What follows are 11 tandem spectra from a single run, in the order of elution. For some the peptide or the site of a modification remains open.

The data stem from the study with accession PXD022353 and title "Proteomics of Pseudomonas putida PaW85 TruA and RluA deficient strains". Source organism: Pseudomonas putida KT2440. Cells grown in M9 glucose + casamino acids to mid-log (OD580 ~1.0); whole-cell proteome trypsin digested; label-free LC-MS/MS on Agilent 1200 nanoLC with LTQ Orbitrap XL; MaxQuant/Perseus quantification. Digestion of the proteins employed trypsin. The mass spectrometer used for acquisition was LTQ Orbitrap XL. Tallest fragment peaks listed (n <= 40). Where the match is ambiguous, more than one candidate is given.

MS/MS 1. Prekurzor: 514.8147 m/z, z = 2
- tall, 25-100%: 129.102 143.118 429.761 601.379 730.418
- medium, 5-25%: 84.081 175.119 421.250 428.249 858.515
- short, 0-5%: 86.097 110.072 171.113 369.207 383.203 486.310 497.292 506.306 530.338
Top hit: GLKEAQVKR - 98%
Fragment ions: 84.081 is imm(K-NH3) | 86.097 is imm(L/I) | 143.118 is a2 | 171.113 is b2 | 175.119 is y1 | 421.250 is y7-NH3 2+ | 428.249 is b4 | 429.761 is y7 2+ | 486.310 is y8 2+ | 506.306 is parent-NH3 2+ | 530.338 is y4 | 601.379 is y5 | 730.418 is y6 | 858.515 is y7

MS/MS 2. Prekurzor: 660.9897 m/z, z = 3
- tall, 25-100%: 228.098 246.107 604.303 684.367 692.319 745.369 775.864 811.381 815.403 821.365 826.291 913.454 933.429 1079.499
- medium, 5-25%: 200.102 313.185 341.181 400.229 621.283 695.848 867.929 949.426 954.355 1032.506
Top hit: VSQYMRPSAC[+57.0215]PLC[+57.0215]AGKR - 25%
Fragment ions: 695.848 is b12 2+ | 775.864 is b13 2+ | 811.381 is b14 2+ | 1032.506 is y9

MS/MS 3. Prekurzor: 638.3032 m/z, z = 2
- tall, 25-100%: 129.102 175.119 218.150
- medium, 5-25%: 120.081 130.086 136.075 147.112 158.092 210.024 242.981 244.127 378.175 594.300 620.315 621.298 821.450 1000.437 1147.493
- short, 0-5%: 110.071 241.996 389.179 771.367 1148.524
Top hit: KFNDNYFEAK - 98%
Fragment ions: 120.081 is imm(F) | 129.102 is y1-H2O | 130.086 is y1-NH3 | 136.075 is imm(Y) | 147.112 is y1 | 218.150 is y2 | 771.367 is y6 | 1000.437 is y8

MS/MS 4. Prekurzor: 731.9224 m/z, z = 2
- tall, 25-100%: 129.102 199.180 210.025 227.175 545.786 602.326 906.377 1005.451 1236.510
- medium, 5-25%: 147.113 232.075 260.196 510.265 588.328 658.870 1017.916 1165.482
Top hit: unidentified

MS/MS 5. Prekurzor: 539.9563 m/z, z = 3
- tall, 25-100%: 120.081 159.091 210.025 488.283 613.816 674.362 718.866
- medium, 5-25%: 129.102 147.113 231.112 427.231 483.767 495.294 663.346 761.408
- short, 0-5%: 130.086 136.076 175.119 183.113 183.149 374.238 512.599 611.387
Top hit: no reliable match

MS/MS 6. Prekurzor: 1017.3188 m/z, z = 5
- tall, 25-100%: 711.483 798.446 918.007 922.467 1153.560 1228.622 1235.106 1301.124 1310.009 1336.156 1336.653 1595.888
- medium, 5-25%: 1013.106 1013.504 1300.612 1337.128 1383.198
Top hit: no confident match

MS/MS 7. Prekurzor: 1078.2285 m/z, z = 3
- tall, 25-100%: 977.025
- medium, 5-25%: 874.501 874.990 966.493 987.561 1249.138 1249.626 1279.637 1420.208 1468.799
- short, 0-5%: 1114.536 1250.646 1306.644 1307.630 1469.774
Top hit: not identified

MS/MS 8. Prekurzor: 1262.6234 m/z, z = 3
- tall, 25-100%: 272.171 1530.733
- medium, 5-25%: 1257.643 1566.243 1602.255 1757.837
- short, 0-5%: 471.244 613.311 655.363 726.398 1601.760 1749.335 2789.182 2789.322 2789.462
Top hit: ELLDLAAPDVLFMHC[+57.0215]LPAHRGEEISQDLLDDPR - 60%
Fragment ions: 272.171 is y2 | 471.244 is b4 | 655.363 is b6 | 726.398 is b7 | 1530.733 is y26 2+ | 1566.243 is y27 2+ | 1601.760 is y28 2+ | 1602.255 is y28 2+ isotope | 1749.335 is b31-NH3 2+ | 1757.837 is b31 2+

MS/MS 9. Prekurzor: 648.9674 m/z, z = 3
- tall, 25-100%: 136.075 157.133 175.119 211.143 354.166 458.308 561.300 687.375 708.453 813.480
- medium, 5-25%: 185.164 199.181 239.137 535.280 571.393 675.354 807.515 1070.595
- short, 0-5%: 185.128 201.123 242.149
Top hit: no confident match

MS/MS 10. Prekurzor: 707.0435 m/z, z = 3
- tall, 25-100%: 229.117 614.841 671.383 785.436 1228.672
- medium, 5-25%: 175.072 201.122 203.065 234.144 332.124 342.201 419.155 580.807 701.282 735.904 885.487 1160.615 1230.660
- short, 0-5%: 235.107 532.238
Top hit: DSFSLVELPEDGLEKLLSK - 85% or DSFSLVELPEDGLDKLLTK - 5%
Fragment ions (top candidate): 175.072 is a2 | 201.122 is int SL | 203.065 is b2 | 229.117 is int VE | 234.144 is y2 | 235.107 is int SF | 332.124 is b3-H2O | 342.201 is int LVE | 419.155 is b4-H2O | 532.238 is b5-H2O | 614.841 is y11 2+ | 671.383 is y12 2+ | 735.904 is y13 2+ | 785.436 is y14 2+ | 885.487 is y16 2+ | 1228.672 is y11

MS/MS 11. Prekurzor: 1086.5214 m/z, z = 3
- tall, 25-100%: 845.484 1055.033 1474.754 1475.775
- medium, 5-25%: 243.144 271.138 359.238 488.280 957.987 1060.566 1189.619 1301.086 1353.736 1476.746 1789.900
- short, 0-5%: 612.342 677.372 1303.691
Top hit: no confident match